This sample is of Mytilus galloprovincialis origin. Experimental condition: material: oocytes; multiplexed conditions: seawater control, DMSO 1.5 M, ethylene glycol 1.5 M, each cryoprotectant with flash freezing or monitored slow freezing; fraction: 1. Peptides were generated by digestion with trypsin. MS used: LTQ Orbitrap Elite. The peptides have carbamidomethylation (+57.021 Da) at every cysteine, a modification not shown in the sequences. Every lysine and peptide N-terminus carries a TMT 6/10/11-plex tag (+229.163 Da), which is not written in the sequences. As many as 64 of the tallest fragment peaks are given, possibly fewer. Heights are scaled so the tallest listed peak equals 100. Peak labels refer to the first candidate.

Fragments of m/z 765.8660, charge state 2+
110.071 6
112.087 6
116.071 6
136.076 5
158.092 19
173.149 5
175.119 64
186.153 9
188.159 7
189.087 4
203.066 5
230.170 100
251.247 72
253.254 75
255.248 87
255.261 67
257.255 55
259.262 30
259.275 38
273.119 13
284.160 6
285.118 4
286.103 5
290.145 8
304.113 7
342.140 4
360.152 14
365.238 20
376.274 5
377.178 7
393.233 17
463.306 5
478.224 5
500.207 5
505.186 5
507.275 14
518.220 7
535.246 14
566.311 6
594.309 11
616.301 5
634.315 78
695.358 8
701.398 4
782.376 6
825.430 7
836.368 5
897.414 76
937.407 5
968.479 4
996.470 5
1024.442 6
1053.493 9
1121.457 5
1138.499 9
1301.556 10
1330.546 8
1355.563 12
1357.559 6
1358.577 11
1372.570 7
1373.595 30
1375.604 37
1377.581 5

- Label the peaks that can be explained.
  {"175.119": "y1", "290.145": "y2", "377.178": "y3", "478.224": "y4", "535.246": "y5", "634.315": "y6", "836.368": "y8", "937.407": "y9", "1024.442": "y10", "1138.499": "y11", "393.233": "b1", "507.275": "b2", "594.309": "b3", "695.358": "b4", "782.376": "b5", "897.414": "b6", "996.470": "b7", "1053.493": "b8", "158.092": "y1-NH3", "273.119": "y2-NH3", "360.152": "y3-NH3", "518.220": "y5-NH3", "616.301": "y6-H2O", "1121.457": "y11-NH3", "365.238": "a1", "566.311": "a3", "286.103": "int(TSD-H2O)", "304.113": "int(TSD)", "112.087": "R-NH3 immonium", "136.076": "Y immonium", "230.170": "tag ion"}

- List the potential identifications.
  YNSTSDVGTSDR
Match confidence: very strong

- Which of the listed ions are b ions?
  b1, b2, b3, b4, b5, b6, b7 and b8.